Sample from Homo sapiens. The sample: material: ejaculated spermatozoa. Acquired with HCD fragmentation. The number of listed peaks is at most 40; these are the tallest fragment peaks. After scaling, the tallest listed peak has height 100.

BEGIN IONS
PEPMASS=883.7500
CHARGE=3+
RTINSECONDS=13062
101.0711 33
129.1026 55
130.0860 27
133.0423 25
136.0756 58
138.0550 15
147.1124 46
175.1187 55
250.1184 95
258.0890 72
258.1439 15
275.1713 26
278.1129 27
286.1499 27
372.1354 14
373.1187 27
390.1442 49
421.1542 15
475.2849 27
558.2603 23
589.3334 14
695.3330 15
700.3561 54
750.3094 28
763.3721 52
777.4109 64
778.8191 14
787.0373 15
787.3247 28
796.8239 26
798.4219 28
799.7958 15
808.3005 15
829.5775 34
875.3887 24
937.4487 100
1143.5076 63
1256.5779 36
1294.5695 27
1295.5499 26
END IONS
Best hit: NYQDSLGHEVIVN[Deamidated]NQC[Carbamidomethyl]STNSLQK
How sure: 25%
Close rivals: NYQDSLGHEVIVNN[Deamidated]QC[Carbamidomethyl]STNSLQK (confidence 25%); NYQDSLGHEVIVNNQC[Carbamidomethyl]STNSLQK picked at isotope +1 (confidence 20%); NYQDSLGHEVIVNNQ[Deamidated]C[Carbamidomethyl]STNSLQK (confidence 15%)
Species: Homo sapiens
Neutral mass: 2648.228 Da
Annotated peaks (top candidate): imm(Q) (101.0711) | y1-H2O (129.1026) | y1-NH3 (130.0860) | imm(C(cam)) (133.0423) | imm(Y) (136.0756) | y1 (147.1124) | a2 (250.1184) | y2-NH3 (258.1439) | y2 (275.1713) | b2 (278.1129) | y4 (475.2849) | y5 (589.3334) | y7 (777.4109) | y8 (937.4487) | b10 (1143.5076) | b11 (1256.5779) | y11 (1294.5695)